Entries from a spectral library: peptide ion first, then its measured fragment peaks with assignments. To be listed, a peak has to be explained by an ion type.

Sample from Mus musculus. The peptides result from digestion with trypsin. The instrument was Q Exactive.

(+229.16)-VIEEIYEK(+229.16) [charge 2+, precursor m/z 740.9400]
[102.056:83] "E immonium"
[136.076:226] "Y immonium"
[230.170:999] "whole tag"
[301.244:108] "a1+"
[329.238:260] "b1+"
[376.276:602] "y1+"
[442.326:73] "b2+"
[505.321:93] "y2+"
[571.367:82] "b3+"
[668.384:87] "y3+"
[700.409:160] "b4+"
[731.933:110] "precursor-H2O++"
[732.433:129] "precursor-NH3++"
[781.461:81] "y4+"
[813.494:91] "b5+"
[1039.553:88] "y6+"
[1105.598:37] "b7+"
[1152.628:144] "y7+"
Confidence: 99%

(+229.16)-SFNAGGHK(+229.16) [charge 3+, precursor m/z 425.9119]
[110.072:820] "H immonium"
[120.081:88] "F immonium"
[167.093:85] "int(GH-CO)"
[195.087:69] "int(GH)"
[230.170:606] "whole tag"
[257.171:543] "y2++"
[285.682:156] "y3++"
[314.192:119] "y4++"
[317.202:149] "b1+"
[349.711:72] "y5++"
[376.276:999] "y1+"
[419.906:65] "precursor-H2O+++"
[420.238:86] "precursor-NH3+++"
[436.276:72] "a2+"
[464.271:345] "b2+"
[513.334:185] "y2+"
[550.318:102] "a3+"
[561.291:28] "b3-NH3+"
[570.355:149] "y3+"
[578.314:640] "b3+"
[621.357:85] "a4+"
[627.378:201] "y4+"
[649.352:141] "b4+"
[706.373:247] "b5+"
[735.401:81] "a6+"
[746.365:44] "b6-NH3+"
[763.393:327] "b6+"
Confidence: 99%

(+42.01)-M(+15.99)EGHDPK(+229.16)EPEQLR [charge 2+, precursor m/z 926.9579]
[110.071:74] "H immonium"
[175.119:89] "y1+"
[190.053:23] "b1+"
[230.171:47] "whole tag"
[253.093:34] "int(HD)"
[310.115:28] "int(GHD)"
[416.262:64] "y3+"
[439.156:38] "int(EGHD)"
[449.179:25] "b4-CH4SO+"
[455.319:13] "int(PK(+229.16))"
[485.182:22] "a4+"
[513.176:21] "b4+"
[564.206:186] "b5-CH4SO+"
[584.361:66] "int(PK(+229.16)E)"
[604.849:11] "y8-NH3++"
[613.359:999] "y8++"
[625.327:11] "y5-NH3+"
[628.203:158] "b5+"
[642.357:221] "y5+"
[662.364:10] "y9-NH3++"
[670.875:43] "y9++"
[739.401:24] "y10++"
[767.911:95] "y11++"
[771.395:35] "y6+"
[810.462:11] "int(PK(+229.16)EPE)"
[832.441:19] "y12++"
[894.959:912] "precursor-CH4SO++"
[917.945:53] "precursor-H2O++"
[1147.565:36] "b8-CH4SO+"
[1208.679:24] "y8-NH3+"
[1211.548:22] "b8+"
[1225.712:349] "y8+"
[1323.709:12] "y9-NH3+"
[1340.734:31] "y9+"
Confidence: 99%

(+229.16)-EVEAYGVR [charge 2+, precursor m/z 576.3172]
[112.087:86] "R-NH3 immonium"
[136.076:427] "Y immonium"
[157.097:67] "int(GV)"
[158.092:291] "y1-NH3+"
[175.119:904] "y1+"
[221.093:23] "int(YG)"
[229.118:31] "int(VE)"
[230.171:424] "whole tag"
[257.160:110] "y2-NH3+"
[274.186:26] "y2+"
[300.157:35] "int(VEA)"
[314.183:240] "y3-NH3+"
[331.217:209] "a1+"
[359.213:405] "b1+"
[364.150:22] "int(EAY)"
[430.286:112] "a2+"
[458.282:209] "b2+"
[477.247:98] "y4-NH3+"
[494.272:77] "y4+"
[548.286:27] "y5-NH3+"
[559.329:93] "a3+"
[565.309:459] "y5+"
[567.311:166] "precursor-H2O++"
[587.325:714] "b3+"
[630.365:91] "a4+"
[658.361:721] "b4+"
[694.353:187] "y6+"
[793.422:516] "y7+"
[821.423:351] "b5+"
[878.446:999] "b6+"
[949.521:73] "a7+"
[977.511:152] "b7+"
Confidence: 99%